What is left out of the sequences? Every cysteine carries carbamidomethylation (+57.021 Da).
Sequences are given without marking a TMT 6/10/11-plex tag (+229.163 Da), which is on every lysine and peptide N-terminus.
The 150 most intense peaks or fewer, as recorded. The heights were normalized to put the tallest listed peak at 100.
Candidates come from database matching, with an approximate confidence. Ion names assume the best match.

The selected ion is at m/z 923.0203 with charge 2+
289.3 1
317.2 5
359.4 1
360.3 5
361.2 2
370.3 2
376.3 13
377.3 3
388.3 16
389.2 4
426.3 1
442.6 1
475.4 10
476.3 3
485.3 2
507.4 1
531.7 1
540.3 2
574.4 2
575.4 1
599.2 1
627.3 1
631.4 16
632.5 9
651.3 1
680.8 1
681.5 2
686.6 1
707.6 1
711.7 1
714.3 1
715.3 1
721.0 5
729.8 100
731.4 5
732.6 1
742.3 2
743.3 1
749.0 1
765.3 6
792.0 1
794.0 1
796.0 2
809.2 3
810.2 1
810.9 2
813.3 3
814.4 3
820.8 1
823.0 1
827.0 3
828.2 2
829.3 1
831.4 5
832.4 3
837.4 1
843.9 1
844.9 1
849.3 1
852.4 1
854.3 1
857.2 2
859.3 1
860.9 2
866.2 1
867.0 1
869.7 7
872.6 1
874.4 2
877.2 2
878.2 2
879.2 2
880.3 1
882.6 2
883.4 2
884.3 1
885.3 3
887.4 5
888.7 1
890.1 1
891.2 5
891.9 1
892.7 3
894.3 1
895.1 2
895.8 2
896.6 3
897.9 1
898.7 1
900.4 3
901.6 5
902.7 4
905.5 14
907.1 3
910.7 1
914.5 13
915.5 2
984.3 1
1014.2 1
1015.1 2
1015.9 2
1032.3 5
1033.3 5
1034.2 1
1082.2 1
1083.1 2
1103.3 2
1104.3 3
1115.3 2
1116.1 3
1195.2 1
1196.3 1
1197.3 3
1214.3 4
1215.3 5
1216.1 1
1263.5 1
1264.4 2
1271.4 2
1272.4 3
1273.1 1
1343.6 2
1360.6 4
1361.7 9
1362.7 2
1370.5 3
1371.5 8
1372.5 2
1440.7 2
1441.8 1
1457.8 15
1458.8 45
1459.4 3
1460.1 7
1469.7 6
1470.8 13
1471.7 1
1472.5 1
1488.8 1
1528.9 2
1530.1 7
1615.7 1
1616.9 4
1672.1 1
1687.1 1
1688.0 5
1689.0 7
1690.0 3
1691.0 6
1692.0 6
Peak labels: {"376.3": "y1", "475.4": "y2", "631.4": "y4", "1457.8": "y12", "729.8": "y12++", "317.2": "b1", "388.3": "b2", "485.3": "b3", "813.3": "b6", "1370.5": "b12", "1469.7": "b13", "901.6": "y7-NH3", "360.3": "a2", "377.3": "y1 iso1", "389.2": "b2 iso1", "476.3": "y2 iso1"}
Match: SAPPCANSTVGVVK (confident)
Mods: only the fixed ones; Chemical formula: C74[13C]8H139N19[15N]2O24S; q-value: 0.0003; Source protein: C2 domain-containing protein 5 (C2CD5, Q86YS7); Protein positions: 863-876; Measured neutral mass: 1844.026 Da; Order not shown by the fragments: P4-A6, N7-V10, G11-V12

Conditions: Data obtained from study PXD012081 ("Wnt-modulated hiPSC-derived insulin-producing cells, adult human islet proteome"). Species of origin: Homo sapiens. Sample details: run type: fraction series; material: hiPSC-derived pancreatic endocrine cells and adult pancreatic islets (mixed in TMT pool); extract: basic pH reversed-phase peptide fraction. Proteins were subjected to digestion with trypsin. Fragmentation: CID; instrument: Orbitrap Fusion. Low-resolution MS/MS; allow 0.5 m/z on fragment masses.